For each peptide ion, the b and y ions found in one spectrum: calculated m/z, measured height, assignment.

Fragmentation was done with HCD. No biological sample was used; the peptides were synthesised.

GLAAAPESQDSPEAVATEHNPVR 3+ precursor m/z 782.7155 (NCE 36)
```text
171.113 = 45% b_2+
175.119 = 18% y_1+
242.150 = 100% b_3+
243.145 = 5% y_4++
311.675 = 3% y_5++
313.187 = 45% b_4+
371.240 = 35% y_3+
384.224 = 10% b_5+
426.720 = 3% y_7++
462.238 = 8% y_8++
485.283 = 25% y_4+
511.773 = 3% y_9++
547.291 = 4% y_10++
622.342 = 39% y_5+
660.339 = 26% y_12++
703.855 = 16% y_13++
751.385 = 20% y_6+
761.368 = 4% y_14++
852.432 = 46% y_7+
868.914 = 10% y_16++
923.469 = 83% y_8+
933.435 = 4% y_17++
981.961 = 14% y_18++
1022.538 = 42% y_9+
1093.575 = 38% y_10+
1222.617 = 10% y_11+
1319.670 = 94% y_12+
1406.702 = 35% y_13+
1521.729 = 22% y_14+
1649.788 = 4% y_15+
```

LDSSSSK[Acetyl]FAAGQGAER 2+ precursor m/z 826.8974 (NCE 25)
```text
175.119 = 9% y_1+
229.118 = 10% b_2+
304.162 = 8% y_2+
316.150 = 9% b_3+
375.199 = 7% y_3+
403.182 = 4% b_4+
432.220 = 34% y_4+
490.214 = 5% b_5+
538.778 = 2% y_10++
560.279 = 11% y_5+
577.246 = 3% b_6+
582.294 = 4% y_11++
617.300 = 87% y_6+
625.810 = 4% y_12++
669.326 = 6% y_13++
688.337 = 70% y_7+
712.842 = 20% y_14++
747.352 = 17% b_7+
759.374 = 89% y_8+
770.355 = 2% y_15++
894.420 = 16% b_8+
906.443 = 100% y_9+
965.457 = 13% b_9+
1036.495 = 15% b_10+
1076.548 = 29% y_10+
1093.516 = 3% b_11+
1163.580 = 34% y_11+
1221.575 = 7% b_12+
1250.612 = 24% y_12+
1278.596 = 2% b_13+
1337.644 = 6% y_13+
1349.633 = 2% b_14+
1424.676 = 4% y_14+
1478.676 = 2% b_15+
```

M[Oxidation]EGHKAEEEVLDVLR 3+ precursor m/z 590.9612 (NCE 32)
```text
175.119 = 11% y_1+
277.085 = 6% b_2+
288.203 = 7% y_2+
308.195 = 4% y_5++
334.107 = 2% b_3+
357.729 = 1% y_6++
387.271 = 35% y_3+
400.174 = 4% b_7++
464.695 = 9% b_8++
471.166 = 5% b_4+
502.298 = 74% y_4+
529.216 = 31% b_9++
578.751 = 14% b_10++
599.261 = 3% b_5+
615.382 = 100% y_5+
635.293 = 2% b_11++
650.859 = 6% y_11++
670.298 = 3% b_6+
692.806 = 3% b_12++
714.451 = 33% y_6+
719.388 = 5% y_12++
747.899 = 11% y_13++
799.340 = 4% b_7+
812.420 = 4% y_14++
843.493 = 16% y_7+
928.383 = 4% b_8+
972.536 = 9% y_8+
1057.426 = 9% b_9+
1101.579 = 5% y_9+
1156.494 = 3% b_10+
1172.616 = 6% y_10+
1300.711 = 2% y_11+
```

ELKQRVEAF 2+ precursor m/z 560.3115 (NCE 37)
```text
166.086 = 68% y_1+
237.123 = 27% y_2+
243.134 = 4% b_2+
328.198 = 2% b_5++
371.229 = 3% b_3+
377.732 = 5% b_6++
439.248 = 26% y_7++
442.253 = 5% b_7++
477.772 = 8% b_8++
495.790 = 5% y_8++
621.336 = 29% y_5+
655.389 = 8% b_5+
749.394 = 100% y_6+
754.457 = 7% b_6+
877.489 = 92% y_7+
883.500 = 16% b_7+
954.537 = 11% b_8+
990.573 = 6% y_8+
```

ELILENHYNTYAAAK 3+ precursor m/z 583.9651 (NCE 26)
```text
147.113 = 2% y_1+
218.150 = 3% y_2+
243.134 = 15% b_2+
289.187 = 2% y_3+
356.218 = 3% b_3+
360.224 = 2% y_4+
519.754 = 6% y_9++
523.287 = 3% y_5+
576.775 = 23% y_10++
624.335 = 2% y_6+
641.297 = 46% y_11++
697.839 = 100% y_12++
738.378 = 4% y_7+
754.381 = 48% y_13++
810.923 = 1% y_14++
901.441 = 6% y_8+
1038.500 = 1% y_9+
```

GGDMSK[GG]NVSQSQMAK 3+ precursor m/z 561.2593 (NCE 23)
```text
115.050 = 8% b_2+
147.113 = 5% y_1+
218.150 = 5% y_2+
230.077 = 21% b_3+
346.673 = 3% y_6++
349.190 = 3% y_3+
361.118 = 8% b_4+
390.189 = 14% y_7++
402.669 = 9% b_7++
439.724 = 5% y_8++
448.150 = 6% b_5+
452.203 = 15% b_8++
477.249 = 6% y_4+
495.719 = 14% b_9++
496.745 = 4% y_9++
564.281 = 37% y_5+
603.264 = 4% b_11++
617.814 = 18% y_10++
661.330 = 52% y_11++
690.288 = 8% b_6+
692.340 = 56% y_6+
726.850 = 24% y_12++
779.372 = 100% y_7+
784.364 = 22% y_13++
804.331 = 33% b_7+
878.440 = 10% y_8+
903.399 = 16% b_8+
990.431 = 5% b_9+
992.483 = 6% y_9+
```

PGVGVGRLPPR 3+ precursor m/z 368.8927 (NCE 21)
```text
155.081 = 6% b_2+
175.119 = 1% y_1+
254.150 = 2% b_3+
312.185 = 1% b_7++
369.224 = 100% y_3+
426.264 = 15% y_8++
475.798 = 17% y_9++
504.309 = 68% y_10++
```

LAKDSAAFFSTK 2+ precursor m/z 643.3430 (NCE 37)
```text
147.113 = 43% y_1+
185.128 = 19% b_2+
248.160 = 44% y_2+
313.223 = 3% b_3+
335.193 = 75% y_3+
428.250 = 18% b_4+
482.261 = 63% y_4+
515.282 = 4% b_5+
551.282 = 31% y_10++
586.320 = 4% b_6+
586.801 = 9% y_11++
629.329 = 47% y_5+
657.357 = 14% b_7+
700.366 = 37% y_6+
771.404 = 26% y_7+
804.425 = 8% b_8+
858.436 = 64% y_8+
951.493 = 1% b_9+
973.463 = 100% y_9+
1038.526 = 1% b_10+
1101.557 = 19% y_10+
1172.595 = 6% y_11+
```

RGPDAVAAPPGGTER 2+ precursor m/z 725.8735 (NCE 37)
```text
175.119 = 53% y_1+
214.130 = 4% b_2+
304.162 = 3% y_2+
334.180 = 7% b_7++
426.210 = 100% b_4+
497.247 = 10% b_5+
596.315 = 7% b_6+
667.352 = 19% b_7+
713.358 = 38% y_7+
738.389 = 71% b_8+
784.395 = 14% y_8+
835.442 = 4% b_9+
855.432 = 23% y_9+
954.500 = 12% y_10+
989.516 = 8% b_11+
1025.537 = 92% y_11+
1046.538 = 7% b_12+
1147.585 = 5% b_13+
1237.617 = 11% y_13+
1276.628 = 14% b_14+
1294.639 = 29% y_14+
```

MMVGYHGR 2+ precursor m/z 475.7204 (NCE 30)
```text
175.119 = 6% y_1+
232.140 = 7% y_2+
263.088 = 42% b_2+
266.635 = 3% y_4++
295.146 = 11% y_5++
344.680 = 27% y_6++
362.157 = 3% b_3+
369.199 = 14% y_3+
410.200 = 11% y_7++
419.178 = 1% b_4+
532.263 = 12% y_4+
589.284 = 90% y_5+
688.353 = 100% y_6+
819.393 = 29% y_7+
```